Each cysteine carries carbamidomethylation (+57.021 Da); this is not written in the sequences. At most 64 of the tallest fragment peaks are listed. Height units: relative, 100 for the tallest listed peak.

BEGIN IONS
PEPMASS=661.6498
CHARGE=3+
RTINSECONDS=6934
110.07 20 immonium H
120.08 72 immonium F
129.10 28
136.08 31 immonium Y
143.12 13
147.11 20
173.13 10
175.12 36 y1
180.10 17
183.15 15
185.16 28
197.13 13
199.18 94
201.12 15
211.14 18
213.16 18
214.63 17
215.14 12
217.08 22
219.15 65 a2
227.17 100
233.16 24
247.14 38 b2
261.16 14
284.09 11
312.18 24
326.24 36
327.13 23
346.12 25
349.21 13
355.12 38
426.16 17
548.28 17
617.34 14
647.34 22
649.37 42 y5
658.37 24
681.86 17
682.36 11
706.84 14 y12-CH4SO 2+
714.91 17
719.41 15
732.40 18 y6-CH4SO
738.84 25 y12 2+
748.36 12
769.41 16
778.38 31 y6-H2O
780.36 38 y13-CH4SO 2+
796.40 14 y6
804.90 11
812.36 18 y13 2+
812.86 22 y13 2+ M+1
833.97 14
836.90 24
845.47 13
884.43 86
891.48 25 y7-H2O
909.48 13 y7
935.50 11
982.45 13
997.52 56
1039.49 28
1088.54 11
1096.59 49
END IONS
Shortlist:
* VFIM(+15.99)DDAEHLM(+15.99)PTYLR - 90%
PTMs: oxidation on M4 and oxidation on M11 | Elemental formula: C88H135N21O27S2 | Calculated monoisotopic mass: 1981.9278 Da | Matched intensity: 31% | Cleavages seen: 7 of 15

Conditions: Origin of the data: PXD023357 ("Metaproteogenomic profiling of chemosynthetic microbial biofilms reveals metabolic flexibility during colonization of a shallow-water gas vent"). Proteins were proteolysed with trypsin.